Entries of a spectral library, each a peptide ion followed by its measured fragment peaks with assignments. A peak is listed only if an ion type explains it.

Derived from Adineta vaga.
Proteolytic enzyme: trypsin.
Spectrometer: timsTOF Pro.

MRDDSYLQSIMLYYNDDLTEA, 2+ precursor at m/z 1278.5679
<pre>
> 1453.670 226 (b12)
> 1340.600 319 (b11)
> 1270.563 661 (parent-NH3++ 13C)
> 1270.066 243 (parent-NH3++)
> 1225.542 317 (b20-NH3++)
> 1216.544 200 (y10)
> 1210.562 618 (b10 13C)
> 1209.564 511 (b10)
> 1169.525 419 (b19++)
> 1109.999 224 (b18-H2O++)
> 1103.446 921 (y9)
> 1096.475 146 (b9)
> 1009.443 1000 (b8)
> 940.390 983 (y8)
> 881.373 886 (b7)
> 853.386 213 (a7)
> 777.328 767 (y7)
> 768.304 313 (b6)
> 663.289 370 (y6)
> 556.205 169 (int(YYND))
> 433.231 350 (y4)
> 344.147 159 (int(DDL))
</pre>
Certainty: very high

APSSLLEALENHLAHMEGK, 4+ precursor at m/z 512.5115
<pre>
> 796.403 616 (y14++)
> 785.394 394 (y7)
> 739.858 239 (y13++)
> 730.859 301 (y13-H2O++)
> 698.366 312 (b7)
> 680.354 353 (b7-H2O)
> 675.335 1000 (y12++)
> 672.314 824 (y6)
> 666.330 392 (y12-H2O++)
> 640.321 801 (y11++ 13C)
> 639.818 678 (y11++)
> 631.312 138 (y11-NH3++)
> 627.339 123 (int(PSSLLE))
> 601.274 694 (y5)
> 583.780 634 (y10++ 13C)
> 583.277 573 (y10++)
> 574.277 269 (y10-H2O++)
> 569.326 115 (b6)
> 541.339 435 (a6)
> 519.253 263 (y9++ 13C)
> 518.751 231 (y9++)
> 510.237 233 (y9-NH3++)
> 494.235 538 (int(LENH))
> 464.226 223 (y4)
> 461.739 125 (y8++)
> 456.243 296 (b5)
> 455.174 134 (int(HMEG))
> 428.249 363 (a5)
> 385.210 413 (int(PSSL))
> 315.167 301 (y3-H2O)
</pre>
Certainty: very high